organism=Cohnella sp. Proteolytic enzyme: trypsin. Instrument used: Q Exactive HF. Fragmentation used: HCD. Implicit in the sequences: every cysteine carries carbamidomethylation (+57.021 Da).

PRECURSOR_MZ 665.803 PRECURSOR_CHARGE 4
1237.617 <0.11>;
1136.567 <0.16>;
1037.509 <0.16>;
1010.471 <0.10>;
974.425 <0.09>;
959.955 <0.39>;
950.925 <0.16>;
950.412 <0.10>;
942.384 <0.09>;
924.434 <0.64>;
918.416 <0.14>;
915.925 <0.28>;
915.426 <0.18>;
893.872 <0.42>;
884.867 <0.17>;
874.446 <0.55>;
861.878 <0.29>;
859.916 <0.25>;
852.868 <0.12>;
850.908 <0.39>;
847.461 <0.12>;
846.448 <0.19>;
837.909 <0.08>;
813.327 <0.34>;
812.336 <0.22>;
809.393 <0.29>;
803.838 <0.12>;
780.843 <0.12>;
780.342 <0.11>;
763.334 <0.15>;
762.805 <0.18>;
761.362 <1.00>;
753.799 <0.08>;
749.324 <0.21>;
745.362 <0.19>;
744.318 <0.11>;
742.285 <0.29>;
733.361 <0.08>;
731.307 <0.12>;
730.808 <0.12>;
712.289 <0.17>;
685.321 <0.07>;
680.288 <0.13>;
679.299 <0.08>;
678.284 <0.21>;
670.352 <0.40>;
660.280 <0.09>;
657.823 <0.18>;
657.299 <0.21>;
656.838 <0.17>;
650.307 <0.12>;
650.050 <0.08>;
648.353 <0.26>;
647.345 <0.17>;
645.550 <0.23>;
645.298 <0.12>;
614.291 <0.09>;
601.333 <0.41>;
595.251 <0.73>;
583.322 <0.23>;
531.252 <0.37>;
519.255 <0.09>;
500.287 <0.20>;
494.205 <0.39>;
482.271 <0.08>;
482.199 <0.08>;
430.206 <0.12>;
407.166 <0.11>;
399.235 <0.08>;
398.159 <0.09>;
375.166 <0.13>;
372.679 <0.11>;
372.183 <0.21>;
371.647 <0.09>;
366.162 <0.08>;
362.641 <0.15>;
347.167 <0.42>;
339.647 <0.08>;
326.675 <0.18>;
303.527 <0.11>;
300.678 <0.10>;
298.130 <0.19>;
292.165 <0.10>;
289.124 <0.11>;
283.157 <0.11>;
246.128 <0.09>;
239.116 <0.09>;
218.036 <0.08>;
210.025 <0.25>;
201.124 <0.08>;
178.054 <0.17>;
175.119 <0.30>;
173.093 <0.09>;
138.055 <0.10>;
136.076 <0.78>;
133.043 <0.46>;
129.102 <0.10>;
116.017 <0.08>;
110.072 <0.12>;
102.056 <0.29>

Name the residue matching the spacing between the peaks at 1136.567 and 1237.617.
Observed difference: 101.050. Matching residue: threonine (T). Residue mass: 101.048.

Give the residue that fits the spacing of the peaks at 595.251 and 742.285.
With a residue mass of 147.035, methionine (M) with oxidation matches the gap of 147.034.

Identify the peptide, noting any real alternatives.
RLETTCIYVTHDQTEAM(+15.99)TM(+15.99)GDR
Match confidence: 99%
Other contenders: none close

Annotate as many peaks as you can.
b6 = 761.362, Y immonium = 136.076, y5 = 595.251, b15^2+ = 924.434, b7 = 874.446, C(cam) immonium = 133.043, y15^2+ = 893.872, y3 = 347.167, b5 = 601.333, b16^2+ = 959.955, b14-H2O^2+ = 850.908, y4 = 494.205, y5-CH4SO = 531.252, y7 = 813.327, y1 = 175.119, b13^2+ = 809.393, y15-CH4SO^2+ = 861.878, E immonium = 102.056, y6 = 742.285, b15-NH3^2+ = 915.925, b14^2+ = 859.916, b5-H2O = 583.322, y14^2+ = 812.336, y6-CH4SO = 678.284, y7-CH4SO = 749.324, b6-H2O^2+ = 372.183, b4 = 500.287, a7 = 846.448, y5^2+ = 298.130, b12^2+ = 745.362, b15-H2O^2+ = 915.426, y13^2+ = 762.805, y15-H2O^2+ = 884.867, y12^2+ = 712.289, b8 = 1037.509, b9 = 1136.567, y6-H2O^2+ = 362.641, y16-CH4SO^2+ = 918.416, y12-CH4SO^2+ = 680.288, y7-CH4SO^2+ = 375.166, H immonium = 110.072, y4-CH4SO = 430.206, y14-NH3^2+ = 803.838, y13-CH4SO^2+ M+1 = 731.307, y14-CH4SO^2+ M+1 = 780.843, y13-CH4SO^2+ = 730.808, y5-H2O^2+ = 289.124, y7^2+ = 407.166, b10 = 1237.617, y14-CH4SO^2+ = 780.342, b5-H2O^2+ = 292.165, y16^2+ = 950.412, y7-H2O^2+ = 398.159, b8^2+ = 519.255, y6^2+ = 371.647, internal TH = 239.116, b4-H2O = 482.271, b3 = 399.235, internal THDQ = 482.199, internal VT = 201.124, y13-H2O^2+ = 753.799, y6-CH4SO^2+ = 339.647

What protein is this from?
Multiple sugar transport system ATP-binding protein (DFP98_13680, A0A3D9I7B0, Cohnella phaseoli), residues 184 to 205 (not unique: other genes encoding it, 1).

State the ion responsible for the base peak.
m/z 761.362 is b6: the first 6 residues (RLETTC), charge 1+.

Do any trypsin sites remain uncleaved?
The chain stayed uncut after R1, which makes 1.